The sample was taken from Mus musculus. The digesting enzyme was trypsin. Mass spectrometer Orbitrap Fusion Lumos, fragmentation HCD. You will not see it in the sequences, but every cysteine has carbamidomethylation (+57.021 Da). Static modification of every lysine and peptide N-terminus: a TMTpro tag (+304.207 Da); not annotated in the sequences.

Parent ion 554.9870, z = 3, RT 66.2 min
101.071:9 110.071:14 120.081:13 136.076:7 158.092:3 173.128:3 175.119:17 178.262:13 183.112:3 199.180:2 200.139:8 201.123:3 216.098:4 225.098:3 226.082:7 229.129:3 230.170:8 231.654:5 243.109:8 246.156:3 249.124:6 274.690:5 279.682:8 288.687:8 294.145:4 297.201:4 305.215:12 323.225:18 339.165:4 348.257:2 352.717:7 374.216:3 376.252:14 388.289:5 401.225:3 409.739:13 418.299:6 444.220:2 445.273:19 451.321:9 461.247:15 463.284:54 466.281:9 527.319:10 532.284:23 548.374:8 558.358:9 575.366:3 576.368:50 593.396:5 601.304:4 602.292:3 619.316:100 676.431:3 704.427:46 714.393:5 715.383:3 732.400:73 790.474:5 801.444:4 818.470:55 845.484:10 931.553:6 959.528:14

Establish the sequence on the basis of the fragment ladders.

With a charge of 3+, the precursor at m/z 554.9870 amounts to 1661.939 Da as a neutral molecule.

We read the y series from the C-terminus, starting from water plus a proton (19.018):
y1 175.119: +156.101 = R
y2 246.156: +71.037 = A
y3 374.216: +128.060 = Q
y4 461.247: +87.031 = S
y5 532.284: +71.037 = A
y6 619.316: +87.032 = S
y7 732.400: +113.084 = L/I
y8 845.484: +113.084 = L/I
y9 959.528: +114.044 = N
From: last y ion; to: whole peptide (MH+); difference: 703.42 = a gap (residues unknown)

b series read N-terminus first; origin at a proton (1.007):
b1 376.252: +375.245 = A with the terminal +304.21
b2 463.284: +87.032 = S
b3 576.368: +113.084 = L/I
b4 704.427: +128.059 = Q
b5 818.470: +114.043 = N
b6 931.553: +113.083 = L/I

With a calculated mass of 1661.939 Da, ASLQNLLSASQAR is the matched peptide. These steps cannot tell L from I.

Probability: 99%
Fragment ions:
y1 175.119
y2 246.156
y3 374.216
y4 461.247
y5 532.284
y6 619.316
y7 732.400
y8 845.484
y9 959.528
b1 376.252
b2 463.284
b3 576.368
b4 704.427
b5 818.470
b6 931.553
y1-NH3 158.092
y2-NH3 229.129
y4-NH3 444.220
y6-H2O 601.304
y6-NH3 602.292
y7-H2O 714.393
b2-H2O 445.273
b3-H2O 558.358
b5-NH3 801.444
a1 348.257
a3 548.374
a4 676.431
a5 790.474
int. SL-CO 173.128
int. SL-H2O 183.112
int. SL 201.123
int. SQ 216.098
int. QN 243.109
immonium Q 101.071
intact tag 305.215